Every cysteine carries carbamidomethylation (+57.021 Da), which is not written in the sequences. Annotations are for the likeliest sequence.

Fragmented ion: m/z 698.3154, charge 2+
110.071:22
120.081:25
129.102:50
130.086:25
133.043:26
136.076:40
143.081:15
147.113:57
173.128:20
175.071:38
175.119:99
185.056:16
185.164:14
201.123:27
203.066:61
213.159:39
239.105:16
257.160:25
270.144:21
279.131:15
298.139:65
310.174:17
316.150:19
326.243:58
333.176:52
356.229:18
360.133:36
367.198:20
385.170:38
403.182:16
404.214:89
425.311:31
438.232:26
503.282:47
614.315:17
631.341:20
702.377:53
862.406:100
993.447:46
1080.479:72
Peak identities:
y1 147.11
y3 333.18
y4 404.21
y5 503.28
y6 631.34
y7 702.38
y8 862.41
y9 993.45
y10 1080.48
b2 203.07
b3 316.15
b4 403.18
y1-H2O 129.10
y1-NH3 130.09
y6-NH3 614.32
b2-H2O 185.06
b3-H2O 298.14
b4-H2O 385.17
a2 175.07
internal-SL-CO 173.13
internal-SL 201.12
internal-CAQ 360.13
imm. C(cam) 133.04
First choice: DSLSMCAQVAGEK
Assignment confidence: almost certain, 99%
Mods: only the fixed ones
Formula: C55H94N16O22S2
Precursor mass error: -0.5 ppm
Share of listed intensity explained: 66%
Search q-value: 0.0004

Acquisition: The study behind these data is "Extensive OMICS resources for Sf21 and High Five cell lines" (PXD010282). The study covers Spodoptera frugiperda and Trichoplusia ni. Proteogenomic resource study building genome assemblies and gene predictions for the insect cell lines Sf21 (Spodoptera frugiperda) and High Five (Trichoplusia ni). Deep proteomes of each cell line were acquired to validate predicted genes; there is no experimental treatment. Sample conditions: strain: Sf21; material: cells; extract: tryptic peptides, high pH reversed-phase prefractionated; method: MaxQuant Andromeda peak list, HCD FTMS. Protein digestion was performed with trypsin. Fragment m/z values are singly charged equivalents where a charge could be assigned, and as recorded otherwise.